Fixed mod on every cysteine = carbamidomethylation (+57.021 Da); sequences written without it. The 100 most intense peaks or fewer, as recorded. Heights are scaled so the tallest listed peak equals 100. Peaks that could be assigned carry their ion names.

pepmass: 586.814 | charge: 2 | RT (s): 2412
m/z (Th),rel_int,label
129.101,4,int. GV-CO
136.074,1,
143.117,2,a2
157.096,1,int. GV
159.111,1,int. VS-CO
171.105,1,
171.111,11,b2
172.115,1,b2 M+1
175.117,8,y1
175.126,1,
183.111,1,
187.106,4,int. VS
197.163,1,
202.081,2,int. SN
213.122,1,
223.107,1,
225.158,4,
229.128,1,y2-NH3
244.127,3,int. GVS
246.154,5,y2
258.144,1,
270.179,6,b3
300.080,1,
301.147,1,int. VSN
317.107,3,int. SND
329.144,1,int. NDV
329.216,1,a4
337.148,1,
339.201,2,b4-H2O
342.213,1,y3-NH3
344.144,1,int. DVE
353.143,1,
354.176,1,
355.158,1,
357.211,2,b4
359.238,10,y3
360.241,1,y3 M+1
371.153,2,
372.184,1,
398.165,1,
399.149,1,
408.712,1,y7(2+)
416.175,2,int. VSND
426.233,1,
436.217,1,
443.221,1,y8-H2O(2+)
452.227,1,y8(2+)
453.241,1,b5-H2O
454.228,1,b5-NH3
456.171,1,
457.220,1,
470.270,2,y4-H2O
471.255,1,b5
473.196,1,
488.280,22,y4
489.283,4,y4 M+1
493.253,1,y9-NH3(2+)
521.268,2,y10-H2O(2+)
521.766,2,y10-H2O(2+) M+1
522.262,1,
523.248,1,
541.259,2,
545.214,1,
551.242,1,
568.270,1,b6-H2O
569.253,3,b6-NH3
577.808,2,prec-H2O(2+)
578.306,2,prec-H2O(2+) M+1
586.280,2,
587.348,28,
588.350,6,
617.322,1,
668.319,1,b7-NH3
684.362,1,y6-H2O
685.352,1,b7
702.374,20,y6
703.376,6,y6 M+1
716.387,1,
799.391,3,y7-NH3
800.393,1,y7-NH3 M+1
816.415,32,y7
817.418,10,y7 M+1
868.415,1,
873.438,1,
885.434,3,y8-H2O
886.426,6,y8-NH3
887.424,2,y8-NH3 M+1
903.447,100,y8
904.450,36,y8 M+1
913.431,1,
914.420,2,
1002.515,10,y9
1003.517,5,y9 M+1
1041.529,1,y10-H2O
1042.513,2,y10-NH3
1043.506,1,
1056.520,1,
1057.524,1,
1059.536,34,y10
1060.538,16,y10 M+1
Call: LGVSNDVELAR
How sure: firm, 99%
Calculated monoisotopic mass: 1171.6197 Da
Intensity explained: 84%
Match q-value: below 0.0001

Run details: Proteins were subjected to digestion with trypsin. The instrument in this experiment was Orbitrap Fusion Lumos; ions were fragmented by HCD.